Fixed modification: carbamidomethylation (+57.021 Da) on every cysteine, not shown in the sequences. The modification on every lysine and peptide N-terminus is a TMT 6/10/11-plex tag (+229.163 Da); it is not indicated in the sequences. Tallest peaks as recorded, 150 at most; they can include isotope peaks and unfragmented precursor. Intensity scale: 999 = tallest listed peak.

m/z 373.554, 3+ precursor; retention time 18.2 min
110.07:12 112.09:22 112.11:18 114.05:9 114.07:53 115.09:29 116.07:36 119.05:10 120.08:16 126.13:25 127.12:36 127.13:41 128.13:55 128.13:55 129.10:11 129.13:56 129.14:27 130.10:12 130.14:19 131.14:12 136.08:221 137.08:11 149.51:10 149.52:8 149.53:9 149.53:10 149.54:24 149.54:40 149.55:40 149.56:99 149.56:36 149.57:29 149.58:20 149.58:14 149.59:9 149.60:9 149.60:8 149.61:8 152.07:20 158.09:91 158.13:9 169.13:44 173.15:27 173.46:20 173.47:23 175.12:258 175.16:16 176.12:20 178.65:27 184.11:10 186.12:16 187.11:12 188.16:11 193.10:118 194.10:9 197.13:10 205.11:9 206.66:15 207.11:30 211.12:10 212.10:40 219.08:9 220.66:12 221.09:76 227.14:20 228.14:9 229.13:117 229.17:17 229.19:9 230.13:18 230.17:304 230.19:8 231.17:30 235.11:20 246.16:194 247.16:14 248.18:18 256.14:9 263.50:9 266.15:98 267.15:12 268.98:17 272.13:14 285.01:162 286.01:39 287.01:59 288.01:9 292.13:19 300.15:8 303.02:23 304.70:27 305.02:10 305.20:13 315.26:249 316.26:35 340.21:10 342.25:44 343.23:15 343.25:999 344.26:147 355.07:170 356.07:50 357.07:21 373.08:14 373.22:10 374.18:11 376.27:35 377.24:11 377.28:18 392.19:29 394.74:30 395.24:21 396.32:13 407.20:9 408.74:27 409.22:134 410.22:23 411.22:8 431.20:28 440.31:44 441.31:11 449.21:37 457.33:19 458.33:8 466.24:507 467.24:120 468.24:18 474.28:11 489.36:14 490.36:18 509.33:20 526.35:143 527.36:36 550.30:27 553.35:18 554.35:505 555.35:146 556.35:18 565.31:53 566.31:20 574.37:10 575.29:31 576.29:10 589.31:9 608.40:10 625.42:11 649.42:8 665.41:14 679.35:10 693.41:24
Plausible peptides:
  LPNVGYAR (confidence 99%)
Matched intensity: 70%; Bonds covered: 7 of 7; From protein: Bys1 family protein (CTHT_0027570, G0S763); Species: Chaetomium thermophilum; Precursor neutral mass: 1117.640 Da; Cleavage: one end was not made by the enzyme
Peak annotations: y1 (175.12); y2 (246.16); y3 (409.22); y3++ (205.11); y4 (466.24); y5 (565.31); y6 (679.35); b1 (343.25); b2 (440.31); b3 (554.35); y1-NH3 (158.09); y2-NH3 (229.13); y3-NH3 (392.19); y4-NH3 (449.21); b5-NH3 (693.41); a1 (315.26); a3 (526.35); PN-CO internal (184.11); GY-CO internal (193.10); YA-CO internal (207.11); PN internal (212.10); GY internal (221.09); YA internal (235.11); GYA internal (292.13); imm(R-NH3) (112.09); imm(Y) (136.08); whole tag (230.17); reporter ion (126.13); reporter ion (127.12); reporter ion (127.13); reporter ion (128.13); reporter ion (128.13); reporter ion (129.13); reporter ion (129.14); reporter ion (130.14); reporter ion (131.14); imm(Y) isotope (137.08); y1 isotope (176.12); GY-CO internal isotope (194.10); y2-NH3 isotope (230.13); whole tag isotope (231.17); y2 isotope (247.16); a1 isotope (316.26); b1 isotope (344.26); y3 isotope (410.22); y3 2nd isotope (411.22); b2 isotope (441.31); y4 isotope (467.24); y4 2nd isotope (468.24); a3 isotope (527.36); b3 isotope (555.35); b3 2nd isotope (556.35); y5 isotope (566.31)

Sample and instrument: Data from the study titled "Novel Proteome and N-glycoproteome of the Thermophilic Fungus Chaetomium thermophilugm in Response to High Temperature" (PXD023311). The sample derives from Thermochaetoides thermophila. Sample conditions: strain: CGMCC 3.17990; material: mycelium; medium: CCM medium; time: 3 days growth; temperature: 30, 50 and 55 °C mixed in one TMT set; fraction: 11. The protease used was trypsin. Fragmentation by HCD; spectra measured on Q Exactive Plus.